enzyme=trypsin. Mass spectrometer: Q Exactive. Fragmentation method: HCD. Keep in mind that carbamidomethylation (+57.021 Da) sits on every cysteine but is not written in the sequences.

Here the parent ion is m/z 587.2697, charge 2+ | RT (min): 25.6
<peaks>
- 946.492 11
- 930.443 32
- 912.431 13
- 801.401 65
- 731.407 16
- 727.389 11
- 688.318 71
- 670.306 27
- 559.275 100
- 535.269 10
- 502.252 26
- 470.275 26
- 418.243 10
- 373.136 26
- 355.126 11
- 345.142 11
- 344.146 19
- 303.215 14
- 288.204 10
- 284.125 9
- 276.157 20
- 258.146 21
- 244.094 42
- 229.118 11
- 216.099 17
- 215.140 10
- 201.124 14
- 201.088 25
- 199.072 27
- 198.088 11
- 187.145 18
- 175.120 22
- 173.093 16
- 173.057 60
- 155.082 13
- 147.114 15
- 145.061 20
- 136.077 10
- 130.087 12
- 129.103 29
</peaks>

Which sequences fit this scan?
* DGAELEGPEEK [near certain, 99%]

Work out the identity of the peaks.
y1-H2O 129.103; y1-NH3 130.087; a2 145.061; y1 147.114; GP internal 155.082; b2 173.057; AE-CO internal 173.093; AE internal 201.088; a3 216.099; b3 244.094; y2-H2O 258.146; y2 276.157; EGP internal 284.125; a4 345.142; b4-H2O 355.126; b4 373.136; y4 502.252; y5 559.275; y6-H2O 670.306; y6 688.318; y7 801.401; y8-H2O 912.431; y8 930.443